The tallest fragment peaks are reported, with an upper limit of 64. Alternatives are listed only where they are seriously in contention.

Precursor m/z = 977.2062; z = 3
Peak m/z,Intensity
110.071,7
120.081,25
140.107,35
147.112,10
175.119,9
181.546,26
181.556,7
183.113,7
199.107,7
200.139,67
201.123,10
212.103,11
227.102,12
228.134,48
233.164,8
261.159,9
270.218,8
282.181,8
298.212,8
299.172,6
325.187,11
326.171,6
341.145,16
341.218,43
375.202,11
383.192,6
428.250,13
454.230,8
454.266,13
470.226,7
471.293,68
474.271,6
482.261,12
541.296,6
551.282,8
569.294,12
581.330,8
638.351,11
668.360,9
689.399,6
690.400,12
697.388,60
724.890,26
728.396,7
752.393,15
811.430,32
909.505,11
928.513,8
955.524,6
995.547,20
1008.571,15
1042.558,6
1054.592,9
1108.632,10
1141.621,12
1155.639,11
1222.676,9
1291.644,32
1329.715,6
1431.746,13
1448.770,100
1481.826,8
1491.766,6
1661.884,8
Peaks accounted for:
147.112 y1
471.293 y4
697.388 y6
811.430 y7
995.547 y8
1108.632 y9
1222.676 y10
1448.770 y12
724.890 y12++
1661.884 y14
228.134 b2
341.218 b3
428.250 b4
909.505 b9
1008.571 b10
1155.639 b11
1481.826 b14
454.266 y4-NH3
1431.746 y12-NH3
200.139 a2
183.113 internal IS-H2O
199.107 internal PE-CO
201.123 internal IS
212.103 internal NP
227.102 internal PE
233.164 internal FL-CO
261.159 internal FL
270.218 internal LK[+56.0262]-CO
298.212 internal LK[+56.0262]
299.172 internal K[+56.0262]N
325.187 internal PNI
326.171 internal PDL
341.145 internal PEN
375.202 internal FLN
383.192 internal PDLG
454.230 internal PENL
474.271 internal VFLN
482.261 internal PDLGV
541.296 internal ENLK[+56.0262]
551.282 internal PEPNI
581.330 internal PDLGVV
638.351 internal PENLK[+56.0262]
752.393 internal PENLK[+56.0262]N
120.081 imm F
Proposed peptide: NLISPDLGVVFLNVPENLK[+56.0262]NPEPNIK
Est. probability: 0.90
PTMs: propionylation on K19 | Calculated monoisotopic mass: 2928.5961 Da | Protein: Microtubule-associated protein 1B (MAP1B, P46821) | Protein positions: 348-373 | Taxon: Homo sapiens

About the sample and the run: Species listed for the study: Escherichia coli and Homo sapiens. Conditions of this sample: strain: A549; material: cells; treatment: 4% formaldehyde fixation; dose: 1 mM labeling reagent; time: 30 min labeling; medium: Ham's F-12K with 10% FBS. Proteins were digested with trypsin. Fragment spectra were generated by HCD and measured on Orbitrap Eclipse.